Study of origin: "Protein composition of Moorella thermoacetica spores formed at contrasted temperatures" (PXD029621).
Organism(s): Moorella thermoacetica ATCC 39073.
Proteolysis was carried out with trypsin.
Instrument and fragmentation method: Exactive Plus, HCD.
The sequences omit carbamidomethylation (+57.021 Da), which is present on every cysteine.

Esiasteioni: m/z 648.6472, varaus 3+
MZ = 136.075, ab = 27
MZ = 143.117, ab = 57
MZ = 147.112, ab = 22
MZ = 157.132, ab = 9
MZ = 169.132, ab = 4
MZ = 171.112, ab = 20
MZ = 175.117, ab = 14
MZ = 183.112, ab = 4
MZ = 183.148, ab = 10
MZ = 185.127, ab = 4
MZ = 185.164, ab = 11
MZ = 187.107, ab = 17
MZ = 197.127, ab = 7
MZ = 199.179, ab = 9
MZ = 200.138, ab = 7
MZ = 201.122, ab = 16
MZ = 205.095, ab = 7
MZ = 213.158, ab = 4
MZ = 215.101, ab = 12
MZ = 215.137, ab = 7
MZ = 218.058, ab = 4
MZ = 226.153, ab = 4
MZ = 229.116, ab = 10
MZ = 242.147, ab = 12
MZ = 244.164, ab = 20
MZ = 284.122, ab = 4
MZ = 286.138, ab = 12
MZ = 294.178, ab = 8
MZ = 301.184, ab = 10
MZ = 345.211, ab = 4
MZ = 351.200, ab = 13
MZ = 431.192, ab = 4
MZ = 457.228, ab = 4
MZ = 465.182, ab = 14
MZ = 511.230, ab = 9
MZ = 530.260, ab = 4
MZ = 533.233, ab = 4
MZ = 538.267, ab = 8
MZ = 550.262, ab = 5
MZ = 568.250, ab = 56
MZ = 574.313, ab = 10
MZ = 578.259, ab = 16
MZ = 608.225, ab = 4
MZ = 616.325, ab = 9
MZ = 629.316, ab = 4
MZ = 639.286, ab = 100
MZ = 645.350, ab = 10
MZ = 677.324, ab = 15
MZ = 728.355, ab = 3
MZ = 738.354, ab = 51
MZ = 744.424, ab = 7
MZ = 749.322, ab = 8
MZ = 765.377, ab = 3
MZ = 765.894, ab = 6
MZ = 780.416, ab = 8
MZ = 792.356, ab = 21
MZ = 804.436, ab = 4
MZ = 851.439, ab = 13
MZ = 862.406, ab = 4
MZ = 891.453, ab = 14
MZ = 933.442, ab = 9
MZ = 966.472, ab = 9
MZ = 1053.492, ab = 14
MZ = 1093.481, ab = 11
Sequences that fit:
* FGMEIVDVSDLVAGCGFK 99%
Molecular formula: C86H134N20O27S2
Calculated mass: 1942.9169 Da
Error: +1.5 ppm
Matched intensity: 64%
Bond coverage: 14 of 17
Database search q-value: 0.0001
Order not fixed by the main ion series: F1-G2, M3-I5
Fragment ions:
internal-VA-CO: 143.117
y1+: 147.112
internal-VA: 171.112
internal-IV-CO: 185.164
internal-VS: 187.107
internal-DL-CO: 201.122
b2+: 205.095
internal-IV: 213.158
internal-VD: 215.101
internal-GC: 218.058
internal-DL: 229.116
y2+: 294.178
y3+: 351.200
internal-GMEI: 431.192
internal-EIVD: 457.228
y4+: 511.230
a5+: 550.262
y5+: 568.250
b5+: 578.259
y6+: 639.286
b6+: 677.324
y7+: 738.354
b7+: 792.356
y8+: 851.439
y9+: 966.472
y10+: 1053.492
b10+: 1093.481